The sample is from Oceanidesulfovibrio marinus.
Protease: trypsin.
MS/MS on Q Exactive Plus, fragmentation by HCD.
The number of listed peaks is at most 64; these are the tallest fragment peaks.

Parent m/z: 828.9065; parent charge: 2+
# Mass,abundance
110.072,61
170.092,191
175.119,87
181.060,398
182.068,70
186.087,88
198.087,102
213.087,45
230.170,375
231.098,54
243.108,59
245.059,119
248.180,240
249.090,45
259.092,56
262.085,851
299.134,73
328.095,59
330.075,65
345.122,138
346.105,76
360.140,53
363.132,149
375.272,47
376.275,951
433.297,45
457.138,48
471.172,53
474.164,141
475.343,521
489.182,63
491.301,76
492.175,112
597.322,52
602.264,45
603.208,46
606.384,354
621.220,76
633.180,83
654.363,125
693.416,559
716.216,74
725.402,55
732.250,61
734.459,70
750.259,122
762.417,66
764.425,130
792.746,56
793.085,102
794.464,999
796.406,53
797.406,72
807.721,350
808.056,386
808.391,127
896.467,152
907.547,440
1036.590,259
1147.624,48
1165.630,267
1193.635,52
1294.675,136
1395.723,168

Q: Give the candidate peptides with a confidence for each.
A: {"NM[Oxidation]TEEEITSMVK[TMT6plex]": "very high, 99%"}

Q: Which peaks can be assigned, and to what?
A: 376.275 [y1]; 475.343 [y2]; 606.384 [y3]; 693.416 [y4]; 794.464 [y5]; 907.547 [y6]; 1036.590 [y7]; 1165.630 [y8]; 1294.675 [y9]; 1395.723 [y10]; 262.085 [b2]; 363.132 [b3]; 492.175 [b4]; 621.220 [b5]; 750.259 [b6]; 1147.624 [y8-H2O]; 198.087 [b2-CH4SO]; 245.059 [b2-NH3]; 299.134 [b3-CH4SO]; 345.122 [b3-H2O]; 346.105 [b3-NH3]; 474.164 [b4-H2O]; 603.208 [b5-H2O]; 732.250 [b6-H2O]; 213.087 [int TE-H2O]; 231.098 [int TE]; 249.090 [int M[Oxidation]T]; 259.092 [int EE]; 360.140 [int TEE]; 489.182 [int TEEE]; 230.170 [intact tag]

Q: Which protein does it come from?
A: Transcriptional regulator (DQK91_08620, A0A6P1ZL39), residues 20 to 31.

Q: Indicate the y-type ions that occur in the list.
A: y1, y2, y3, y4, y5, y6, y7, y8, y9 and y10.

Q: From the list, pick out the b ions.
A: b2, b3, b4, b5 and b6.